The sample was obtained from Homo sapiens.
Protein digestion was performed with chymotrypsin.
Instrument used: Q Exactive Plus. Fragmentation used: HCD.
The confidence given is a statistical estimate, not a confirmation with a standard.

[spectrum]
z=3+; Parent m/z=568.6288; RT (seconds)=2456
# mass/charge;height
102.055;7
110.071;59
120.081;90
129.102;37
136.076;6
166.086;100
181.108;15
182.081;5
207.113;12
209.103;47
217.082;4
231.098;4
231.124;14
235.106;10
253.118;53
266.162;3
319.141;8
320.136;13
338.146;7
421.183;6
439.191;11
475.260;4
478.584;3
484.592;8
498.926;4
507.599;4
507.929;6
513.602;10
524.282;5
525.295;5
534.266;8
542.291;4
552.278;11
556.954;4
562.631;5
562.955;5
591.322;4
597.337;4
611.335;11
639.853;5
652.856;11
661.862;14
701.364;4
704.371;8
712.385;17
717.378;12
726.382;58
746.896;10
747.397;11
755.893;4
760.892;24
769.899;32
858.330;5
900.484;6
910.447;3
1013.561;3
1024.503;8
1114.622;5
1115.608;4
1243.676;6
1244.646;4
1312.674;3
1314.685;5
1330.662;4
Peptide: HAETIKNVRTATESF
Certainty: 0.99
Mods: none
Theoretical neutral mass: 1702.8638 Da
Precursor mass error: +0.4 ppm
Explained intensity: 71%
Protein's organism: Homo sapiens
Precursor neutral mass: 1702.865 Da
Residues the ladder does not order: H1-A2, N7-R9, T10-A11
Annotated peaks: 102.06 is imm(E), 110.07 is imm(H), 120.08 is imm(F), 166.09 is y1, 181.11 is a2, 209.10 is b2, 217.08 is int. ES, 231.10 is int. ET, 235.11 is y2-H2O, 253.12 is y2, 320.14 is b3-H2O, 338.15 is b3, 421.18 is b4-H2O, 439.19 is b4, 524.28 is a5, 525.30 is b9++, 534.27 is b5-H2O, 552.28 is b5, 562.96 is precursor-NH3+++, 611.34 is b11++, 652.86 is b12-H2O++, 661.86 is b12++, 717.38 is b13-H2O++, 726.38 is b13++, 760.89 is b14-H2O++, 769.90 is b14++, 1024.50 is y9